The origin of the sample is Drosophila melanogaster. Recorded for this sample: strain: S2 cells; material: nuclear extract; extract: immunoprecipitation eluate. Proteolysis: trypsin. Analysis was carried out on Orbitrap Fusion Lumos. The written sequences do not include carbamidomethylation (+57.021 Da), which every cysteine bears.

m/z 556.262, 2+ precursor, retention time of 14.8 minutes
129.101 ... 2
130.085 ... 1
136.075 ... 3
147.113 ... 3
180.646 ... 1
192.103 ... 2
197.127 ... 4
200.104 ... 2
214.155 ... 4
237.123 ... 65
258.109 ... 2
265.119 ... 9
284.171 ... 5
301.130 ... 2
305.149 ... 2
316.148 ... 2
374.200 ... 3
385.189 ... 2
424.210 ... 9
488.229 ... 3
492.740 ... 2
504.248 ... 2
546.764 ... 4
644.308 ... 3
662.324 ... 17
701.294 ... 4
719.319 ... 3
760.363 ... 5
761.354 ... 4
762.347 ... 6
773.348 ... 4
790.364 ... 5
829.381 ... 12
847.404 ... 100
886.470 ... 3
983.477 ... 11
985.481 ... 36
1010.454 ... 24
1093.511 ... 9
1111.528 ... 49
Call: TYGQSQYHK (confidence 0.99)
Modifications: none
Formula: C49H70N14O16
Cleavages seen: 4 of 8
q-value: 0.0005
Organism: Drosophila melanogaster
Observed mass: 1110.509 Da
Stretches of unproven order: T1-Y2, G3-Q4, S5-Y7
Fragment ions: 129.101 y1-H2O, 130.085 y1-NH3, 136.075 imm. Y, 147.113 y1, 237.123 a2, 265.119 b2, 284.171 y2, 301.130 internal YH, 424.210 y7++, 644.308 y5-H2O, 662.324 y5, 773.348 y6-NH3, 847.404 y7